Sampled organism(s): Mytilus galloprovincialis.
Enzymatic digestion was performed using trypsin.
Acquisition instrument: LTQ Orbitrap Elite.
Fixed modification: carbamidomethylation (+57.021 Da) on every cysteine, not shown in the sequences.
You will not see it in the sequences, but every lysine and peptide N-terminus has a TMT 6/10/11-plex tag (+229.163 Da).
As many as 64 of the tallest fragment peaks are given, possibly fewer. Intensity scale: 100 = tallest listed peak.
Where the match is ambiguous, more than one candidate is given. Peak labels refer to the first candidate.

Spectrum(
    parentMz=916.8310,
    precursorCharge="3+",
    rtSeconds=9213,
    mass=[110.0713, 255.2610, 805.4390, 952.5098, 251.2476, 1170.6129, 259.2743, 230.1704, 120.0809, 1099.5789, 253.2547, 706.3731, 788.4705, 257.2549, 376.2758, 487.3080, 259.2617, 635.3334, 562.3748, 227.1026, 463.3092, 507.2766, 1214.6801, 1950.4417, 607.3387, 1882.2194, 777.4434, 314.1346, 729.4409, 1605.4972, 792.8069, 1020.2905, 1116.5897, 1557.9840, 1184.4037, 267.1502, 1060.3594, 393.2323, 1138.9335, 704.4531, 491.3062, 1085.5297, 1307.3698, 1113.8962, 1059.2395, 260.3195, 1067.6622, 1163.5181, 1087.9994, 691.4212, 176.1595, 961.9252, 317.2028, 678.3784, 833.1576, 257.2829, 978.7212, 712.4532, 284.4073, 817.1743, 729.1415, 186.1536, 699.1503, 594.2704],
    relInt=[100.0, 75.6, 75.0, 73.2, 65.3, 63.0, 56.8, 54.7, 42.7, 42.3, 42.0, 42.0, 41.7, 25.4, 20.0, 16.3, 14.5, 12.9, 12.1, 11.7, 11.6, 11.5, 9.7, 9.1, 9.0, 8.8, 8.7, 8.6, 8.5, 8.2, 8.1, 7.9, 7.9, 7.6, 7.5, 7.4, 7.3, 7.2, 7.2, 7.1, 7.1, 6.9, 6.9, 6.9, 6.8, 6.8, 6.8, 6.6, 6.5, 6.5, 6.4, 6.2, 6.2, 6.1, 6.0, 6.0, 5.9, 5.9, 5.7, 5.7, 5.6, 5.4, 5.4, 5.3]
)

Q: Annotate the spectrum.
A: 376.2758: y1 +K | 463.3092: y2 +S | 562.3748: y3 +V | 691.4212: y4 +E | 788.4705: y5 +P | 1214.6801: y9 | 393.2323: b1 +Y | 507.2766: b2 +N | 635.3334: b3 +Q | 706.3731: b4 +A | 805.4390: b5 +V | 952.5098: b6 +F | 1099.5789: b7 +F | 1170.6129: b8 +A | 607.3387: a3 | 678.3784: a4 | 777.4434: a5 | 227.1026: int PE | 314.1346: int PSE | 110.0713: immonium H | 120.0809: immonium F | 230.1704: whole tag

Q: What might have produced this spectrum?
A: YNQAVFFAHLNPSELPEVSK 99%